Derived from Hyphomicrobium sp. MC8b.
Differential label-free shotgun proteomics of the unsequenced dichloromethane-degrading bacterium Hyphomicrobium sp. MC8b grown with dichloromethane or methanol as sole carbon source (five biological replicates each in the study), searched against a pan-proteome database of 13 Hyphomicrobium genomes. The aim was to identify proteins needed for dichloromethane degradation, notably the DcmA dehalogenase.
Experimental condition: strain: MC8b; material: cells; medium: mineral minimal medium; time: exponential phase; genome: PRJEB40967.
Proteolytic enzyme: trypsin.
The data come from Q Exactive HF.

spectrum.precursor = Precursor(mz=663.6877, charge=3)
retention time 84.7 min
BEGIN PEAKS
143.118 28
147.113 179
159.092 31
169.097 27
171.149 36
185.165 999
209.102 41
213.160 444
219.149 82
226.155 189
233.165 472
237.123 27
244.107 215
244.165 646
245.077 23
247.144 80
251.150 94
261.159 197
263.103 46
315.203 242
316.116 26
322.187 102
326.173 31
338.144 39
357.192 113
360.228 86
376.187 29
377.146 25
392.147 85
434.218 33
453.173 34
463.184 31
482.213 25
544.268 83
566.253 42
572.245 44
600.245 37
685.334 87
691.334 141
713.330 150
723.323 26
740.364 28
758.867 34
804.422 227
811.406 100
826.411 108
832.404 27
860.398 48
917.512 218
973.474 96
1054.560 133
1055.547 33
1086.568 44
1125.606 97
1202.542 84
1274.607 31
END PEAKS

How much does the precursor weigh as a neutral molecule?
Neutral mass = 3 × (m/z − 1.00728) = 1988.041 Da.

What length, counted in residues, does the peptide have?
Length: 17 residues.

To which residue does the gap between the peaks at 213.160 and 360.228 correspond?
The two peaks differ by 147.068; this matches phenylalanine (F), residue mass 147.068.

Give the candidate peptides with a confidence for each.
LVFLFDEAHLLFNDAPK
Match probability: 0.99
Other possibilities: none

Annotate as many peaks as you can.
147.11	y1
169.10	int AP
185.17	a2
209.10	int AH
213.16	b2
219.15	int VF-CO
226.16	y2-H2O
233.17	int FL-CO
244.17	y2
245.08	int DE
247.14	int VF
251.15	int HL
261.16	int FL
263.10	int FD
315.20	y3
316.12	int DEA
322.19	int AHL
338.14	int EAH
360.23	b3
376.19	int LFD
377.15	int FND
392.15	int FDE
453.17	int DEAH
463.18	int FDEA
544.27	y5
685.33	y12++
691.33	y6
758.87	y13++
804.42	y7
917.51	y8
1054.56	y9
1125.61	y10

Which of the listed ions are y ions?
y1, y2, y3, y5, y6, y7, y8, y9, y10, y12 and y13.

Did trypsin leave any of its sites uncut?
There are none.

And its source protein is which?
Helicase HerA-like C-terminal domain-containing protein (SAMN04488557_0730, A0A1I7MY10, Hyphomicrobium facile), residues 292 to 308; it is shared, with other genes numbering 1.

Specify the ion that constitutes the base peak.
The peak at m/z 185.165 is a2: the first 2 residues (LV), charge 1+, minus CO.